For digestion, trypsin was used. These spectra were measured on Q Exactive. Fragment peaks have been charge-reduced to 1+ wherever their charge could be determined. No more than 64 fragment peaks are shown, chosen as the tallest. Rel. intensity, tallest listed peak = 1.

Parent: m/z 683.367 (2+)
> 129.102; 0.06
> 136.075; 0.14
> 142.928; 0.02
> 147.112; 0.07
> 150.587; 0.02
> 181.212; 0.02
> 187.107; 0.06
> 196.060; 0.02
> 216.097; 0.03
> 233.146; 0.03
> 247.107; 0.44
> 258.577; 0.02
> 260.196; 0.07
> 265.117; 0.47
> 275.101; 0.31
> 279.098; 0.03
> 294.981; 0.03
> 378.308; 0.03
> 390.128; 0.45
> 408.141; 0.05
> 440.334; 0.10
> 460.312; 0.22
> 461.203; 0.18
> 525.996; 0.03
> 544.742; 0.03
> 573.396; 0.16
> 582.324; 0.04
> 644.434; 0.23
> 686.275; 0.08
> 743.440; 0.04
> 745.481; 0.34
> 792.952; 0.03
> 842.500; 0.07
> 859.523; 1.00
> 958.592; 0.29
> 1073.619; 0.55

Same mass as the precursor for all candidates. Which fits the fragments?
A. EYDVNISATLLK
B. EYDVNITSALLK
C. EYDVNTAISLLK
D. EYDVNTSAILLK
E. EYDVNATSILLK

C - EYDVNTAISLLK. The number of matched b and y ions is 7 for A, 7 for B, 10 for C, 8 for D and 8 for E.

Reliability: confident
Fragment matches: 147.112 is y1, 260.196 is y2, 460.312 is y4, 573.396 is y5, 644.434 is y6, 745.481 is y7, 859.523 is y8, 958.592 is y9, 1073.619 is y10, 408.141 is b3, 129.102 is y1-H2O, 842.500 is y8-NH3, 275.101 is b2-H2O, 390.128 is b3-H2O, 265.117 is a2, 216.097 is int(NT), 279.098 is int(YD), 136.075 is imm(Y)